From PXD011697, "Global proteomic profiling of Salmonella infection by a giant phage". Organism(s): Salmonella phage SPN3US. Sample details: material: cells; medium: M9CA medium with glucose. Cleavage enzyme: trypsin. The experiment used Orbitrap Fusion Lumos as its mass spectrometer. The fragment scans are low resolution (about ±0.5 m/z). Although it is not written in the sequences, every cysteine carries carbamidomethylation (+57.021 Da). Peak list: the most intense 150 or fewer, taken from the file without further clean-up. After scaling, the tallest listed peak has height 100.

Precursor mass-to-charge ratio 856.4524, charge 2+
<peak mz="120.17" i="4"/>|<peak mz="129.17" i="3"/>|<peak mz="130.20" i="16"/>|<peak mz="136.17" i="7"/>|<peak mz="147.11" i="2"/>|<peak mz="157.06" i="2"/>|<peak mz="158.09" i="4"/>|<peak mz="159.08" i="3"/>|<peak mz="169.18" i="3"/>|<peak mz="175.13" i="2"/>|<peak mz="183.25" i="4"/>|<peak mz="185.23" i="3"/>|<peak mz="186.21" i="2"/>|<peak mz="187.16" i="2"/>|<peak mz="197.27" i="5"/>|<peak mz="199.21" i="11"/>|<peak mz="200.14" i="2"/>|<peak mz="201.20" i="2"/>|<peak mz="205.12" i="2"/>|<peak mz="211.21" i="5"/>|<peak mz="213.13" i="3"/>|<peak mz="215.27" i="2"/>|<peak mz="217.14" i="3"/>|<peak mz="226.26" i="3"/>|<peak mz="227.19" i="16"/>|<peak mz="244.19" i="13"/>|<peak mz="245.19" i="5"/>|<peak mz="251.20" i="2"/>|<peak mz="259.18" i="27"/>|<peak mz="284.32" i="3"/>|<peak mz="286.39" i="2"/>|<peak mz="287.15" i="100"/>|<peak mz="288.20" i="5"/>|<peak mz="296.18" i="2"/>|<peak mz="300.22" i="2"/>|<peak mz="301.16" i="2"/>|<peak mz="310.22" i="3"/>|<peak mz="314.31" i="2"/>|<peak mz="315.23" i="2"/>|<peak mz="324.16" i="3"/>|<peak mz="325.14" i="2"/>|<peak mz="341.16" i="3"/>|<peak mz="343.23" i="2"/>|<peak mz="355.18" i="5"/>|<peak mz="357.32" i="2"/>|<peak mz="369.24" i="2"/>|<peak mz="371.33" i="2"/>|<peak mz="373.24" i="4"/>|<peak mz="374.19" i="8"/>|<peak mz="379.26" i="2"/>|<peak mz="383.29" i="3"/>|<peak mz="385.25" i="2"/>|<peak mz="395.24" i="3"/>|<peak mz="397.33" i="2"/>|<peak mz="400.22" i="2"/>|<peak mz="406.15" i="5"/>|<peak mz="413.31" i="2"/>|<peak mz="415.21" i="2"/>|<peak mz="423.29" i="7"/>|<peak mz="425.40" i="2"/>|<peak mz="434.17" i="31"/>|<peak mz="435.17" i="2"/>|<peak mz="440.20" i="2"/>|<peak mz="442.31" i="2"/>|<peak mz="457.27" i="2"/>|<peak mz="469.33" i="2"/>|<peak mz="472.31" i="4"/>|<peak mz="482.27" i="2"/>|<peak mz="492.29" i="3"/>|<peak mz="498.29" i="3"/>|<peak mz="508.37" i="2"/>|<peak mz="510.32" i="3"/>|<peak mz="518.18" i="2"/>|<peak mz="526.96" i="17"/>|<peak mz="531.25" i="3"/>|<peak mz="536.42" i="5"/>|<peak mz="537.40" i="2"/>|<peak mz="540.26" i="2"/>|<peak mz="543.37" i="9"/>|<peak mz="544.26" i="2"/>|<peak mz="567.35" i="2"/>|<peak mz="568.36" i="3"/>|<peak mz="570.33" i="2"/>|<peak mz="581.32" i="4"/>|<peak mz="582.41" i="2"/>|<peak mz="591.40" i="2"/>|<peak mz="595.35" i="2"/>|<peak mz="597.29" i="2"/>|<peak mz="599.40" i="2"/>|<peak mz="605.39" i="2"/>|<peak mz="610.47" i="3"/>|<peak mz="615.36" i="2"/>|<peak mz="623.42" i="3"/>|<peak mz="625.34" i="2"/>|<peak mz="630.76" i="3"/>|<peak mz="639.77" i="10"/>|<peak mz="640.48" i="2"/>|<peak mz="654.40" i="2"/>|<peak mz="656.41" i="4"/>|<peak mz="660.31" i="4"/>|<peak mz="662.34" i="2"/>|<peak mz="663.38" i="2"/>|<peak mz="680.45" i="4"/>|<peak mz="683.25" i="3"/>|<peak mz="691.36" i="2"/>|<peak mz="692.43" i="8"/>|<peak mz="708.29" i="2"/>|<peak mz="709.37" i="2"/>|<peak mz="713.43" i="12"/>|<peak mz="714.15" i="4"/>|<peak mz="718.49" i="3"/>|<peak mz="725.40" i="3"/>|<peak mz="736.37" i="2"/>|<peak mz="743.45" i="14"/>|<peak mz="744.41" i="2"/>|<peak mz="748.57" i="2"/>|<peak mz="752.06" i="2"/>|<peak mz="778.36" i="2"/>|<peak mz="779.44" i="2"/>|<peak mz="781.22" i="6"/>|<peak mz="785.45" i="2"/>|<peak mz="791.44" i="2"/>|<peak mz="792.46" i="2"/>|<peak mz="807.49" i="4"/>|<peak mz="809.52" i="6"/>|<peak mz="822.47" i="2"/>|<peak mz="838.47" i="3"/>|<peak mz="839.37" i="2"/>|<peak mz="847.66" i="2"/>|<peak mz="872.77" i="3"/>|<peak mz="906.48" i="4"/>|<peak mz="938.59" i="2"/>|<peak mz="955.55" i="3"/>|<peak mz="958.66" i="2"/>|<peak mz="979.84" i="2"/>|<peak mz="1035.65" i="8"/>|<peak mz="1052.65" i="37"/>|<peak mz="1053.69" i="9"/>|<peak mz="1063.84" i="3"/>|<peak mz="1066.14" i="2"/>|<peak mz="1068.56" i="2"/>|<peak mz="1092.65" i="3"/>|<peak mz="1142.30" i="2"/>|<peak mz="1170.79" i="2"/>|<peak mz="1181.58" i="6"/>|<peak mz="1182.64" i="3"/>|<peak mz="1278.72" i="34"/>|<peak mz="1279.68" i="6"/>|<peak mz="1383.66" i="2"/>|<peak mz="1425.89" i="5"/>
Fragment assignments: b2 at 287.15; y10 at 1052.65; y12 at 1278.72; b3 at 434.17; a2 at 259.18; y10^2 at 526.96; y2-NH3 at 227.19; a1 or y1-NH3 at 130.20; y7 at 743.45; y2 at 244.19; y13^2 at 713.43; y12^2 at 639.77; y5 at 543.37; y10 isotope at 1053.69; y10-NH3 at 1035.65; y12 isotope at 1279.68; y13 at 1425.89; y3-H2O at 355.18; a3 at 406.15; y6 at 656.41; b5 at 660.31; F immonium at 120.17; b1 at 158.09; y4 at 472.31; y3 at 373.24; y2-H2O at 226.26; y1-H2O at 129.17; y9 at 955.55; y7-H2O at 725.40; b4 at 531.25; b3 isotope at 435.17; y1 at 147.11; y7 isotope at 744.41; y5 isotope at 544.26
Candidates:
* [+26.0157]-MEFPEPVISIAVEPK [90%]
PTMs: an acetaldehyde adduct on the N-terminus
Error: +0.0 ppm
Share of listed intensity explained: 57%
Order not fixed by the main ion series: V7-I8